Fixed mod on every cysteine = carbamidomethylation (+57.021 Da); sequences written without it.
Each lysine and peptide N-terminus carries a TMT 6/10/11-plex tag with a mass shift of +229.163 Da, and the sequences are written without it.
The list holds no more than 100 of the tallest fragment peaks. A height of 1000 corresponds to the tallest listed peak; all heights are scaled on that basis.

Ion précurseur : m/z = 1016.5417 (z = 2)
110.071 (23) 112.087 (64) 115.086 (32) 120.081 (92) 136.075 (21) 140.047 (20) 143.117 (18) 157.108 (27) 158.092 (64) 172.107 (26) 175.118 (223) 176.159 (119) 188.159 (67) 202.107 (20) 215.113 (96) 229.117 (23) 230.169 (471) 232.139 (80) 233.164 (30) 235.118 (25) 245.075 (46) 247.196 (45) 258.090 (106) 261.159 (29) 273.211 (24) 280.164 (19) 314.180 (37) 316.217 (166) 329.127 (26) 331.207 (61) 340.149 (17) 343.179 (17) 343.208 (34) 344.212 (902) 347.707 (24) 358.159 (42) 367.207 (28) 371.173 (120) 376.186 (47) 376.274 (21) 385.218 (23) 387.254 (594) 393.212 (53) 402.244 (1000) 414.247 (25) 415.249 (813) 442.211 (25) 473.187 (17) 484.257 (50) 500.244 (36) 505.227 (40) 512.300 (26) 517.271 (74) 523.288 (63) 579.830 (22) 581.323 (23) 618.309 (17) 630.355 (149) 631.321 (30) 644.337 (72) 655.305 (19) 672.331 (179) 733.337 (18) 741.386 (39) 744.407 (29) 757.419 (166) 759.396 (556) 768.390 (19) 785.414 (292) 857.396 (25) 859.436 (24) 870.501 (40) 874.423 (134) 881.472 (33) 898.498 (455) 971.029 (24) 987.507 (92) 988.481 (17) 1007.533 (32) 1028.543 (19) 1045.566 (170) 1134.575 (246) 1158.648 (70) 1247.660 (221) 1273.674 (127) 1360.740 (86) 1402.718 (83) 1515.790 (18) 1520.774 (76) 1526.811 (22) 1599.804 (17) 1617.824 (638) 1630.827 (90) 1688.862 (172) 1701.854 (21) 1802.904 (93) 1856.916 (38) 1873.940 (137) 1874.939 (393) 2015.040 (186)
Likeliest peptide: NAPCIIFIDEIDAVGR [99%]
Calculated mass: 2031.0662 Da; Error: +1.3 ppm; From protein: AAA+ ATPase domain-containing protein (NEMVEDRAFT_v1g107005, A7S706); Protein positions: 237-252; Organism: Nematostella vectensis; Observed mass: 2031.069 Da
Fragment assignments: 112.087: R-NH3 immonium | 120.081: F immonium | 157.108: y1-H2O | 158.092: y1-NH3 | 175.118: y1 | 215.113: y2-NH3 | 229.117: int(ID) | 230.169: whole tag | 232.139: y2 | 233.164: int(IF-CO) | 245.075: int(DE) | 258.090: int(PC) | 261.159: int(IF) | 314.180: y3-NH3 | 316.217: a1 | 329.127: int(APC) | 331.207: y3 | 340.149: int(IDE-H2O) | 344.212: b1 | 358.159: int(IDE) | 371.173: int(PCI) | 376.186: int(FID) | 385.218: y4-NH3 | 387.254: a2 | 402.244: y4 | 415.249: b2 | 442.211: int(APCI) | 473.187: int(DEID) | 484.257: int(PCII) | 500.244: y5-NH3 | 505.227: int(FIDE) | 512.300: b3 | 517.271: y5 | 630.355: y6 | 631.321: int(PCIIF) | 644.337: a4 | 655.305: b4-NH3 | 672.331: b4 | 741.386: y7-H2O | 744.407: int(PCIIFI) | 757.419: a5 | 759.396: y7 | 768.390: b5-NH3 | 785.414: b5 | 857.396: y8-NH3 | 870.501: a6 | 874.423: y8 | 881.472: b6-NH3 | 898.498: b6 | 987.507: y9 | 1007.533: p-H2O++ | 1028.543: b7-NH3 | 1045.566: b7 | 1134.575: y10 | 1158.648: b8 | 1247.660: y11 | 1273.674: b9 | 1360.740: y12 | 1402.718: b10 | 1515.790: b11 | 1520.774: y13 | 1599.804: y14-H2O | 1617.824: y14 | 1630.827: b12 | 1688.862: y15 | 1701.854: b13

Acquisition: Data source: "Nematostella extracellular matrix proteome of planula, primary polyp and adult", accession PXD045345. Biological source: Nematostella vectensis. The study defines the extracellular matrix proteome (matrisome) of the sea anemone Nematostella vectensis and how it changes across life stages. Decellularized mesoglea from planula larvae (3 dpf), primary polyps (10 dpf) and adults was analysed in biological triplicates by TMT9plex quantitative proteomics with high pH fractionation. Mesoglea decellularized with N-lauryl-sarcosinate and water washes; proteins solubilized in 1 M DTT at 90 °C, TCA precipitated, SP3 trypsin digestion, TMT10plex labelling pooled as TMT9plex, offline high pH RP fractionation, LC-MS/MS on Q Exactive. Recorded for this sample: material: decellularized mesoglea (extracellular matrix). For digestion, trypsin was used. The spectra were recorded on Q Exactive.